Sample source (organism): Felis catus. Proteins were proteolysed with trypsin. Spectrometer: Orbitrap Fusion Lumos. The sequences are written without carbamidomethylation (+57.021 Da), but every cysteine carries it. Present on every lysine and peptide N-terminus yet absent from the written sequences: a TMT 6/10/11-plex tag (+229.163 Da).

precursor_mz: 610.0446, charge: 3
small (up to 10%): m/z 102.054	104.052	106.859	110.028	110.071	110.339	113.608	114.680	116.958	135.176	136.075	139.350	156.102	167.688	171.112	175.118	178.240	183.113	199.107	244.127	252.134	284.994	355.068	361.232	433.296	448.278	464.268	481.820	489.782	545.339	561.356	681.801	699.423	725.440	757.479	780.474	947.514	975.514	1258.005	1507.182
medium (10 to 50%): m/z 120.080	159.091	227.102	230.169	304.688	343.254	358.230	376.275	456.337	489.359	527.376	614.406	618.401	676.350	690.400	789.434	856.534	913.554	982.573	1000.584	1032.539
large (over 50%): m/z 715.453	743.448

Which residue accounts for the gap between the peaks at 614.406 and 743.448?
With a residue mass of 129.043, glutamate (E) matches the gap of 129.042.

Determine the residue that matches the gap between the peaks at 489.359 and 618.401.
That is a gap of 129.042, so it matches glutamate (E) (residue mass 129.043).

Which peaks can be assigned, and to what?
y1 +K	376.275
y2 +L	489.359
y3 +E	618.401
y4 +P	715.453
y4++	358.230
b1 +I	343.254
b2 +I	456.337
b3 +A	527.376
b4 +S	614.406
b5 +E	743.448
b6 +L	856.534
b7 +G	913.554
b8 +S	1000.584
b5-H2O	725.440
b8-H2O	982.573
internal LG	171.112
internal PE-CO	199.107
internal PE	227.102
immonium E	102.054
whole tag	230.169

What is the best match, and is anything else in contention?
IIASELGSLPELK [very strong, 99%]

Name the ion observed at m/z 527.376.
Peak at m/z 527.376, assigned b3: the first 3 residues (IIA), charge 1+.

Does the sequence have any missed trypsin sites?
No, none.

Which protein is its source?
leucine--tRNA ligase (LARS1, A0ABI7Y1U2), residues 971 to 983.

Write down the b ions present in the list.
b1, b2, b3, b4, b5, b6, b7 and b8.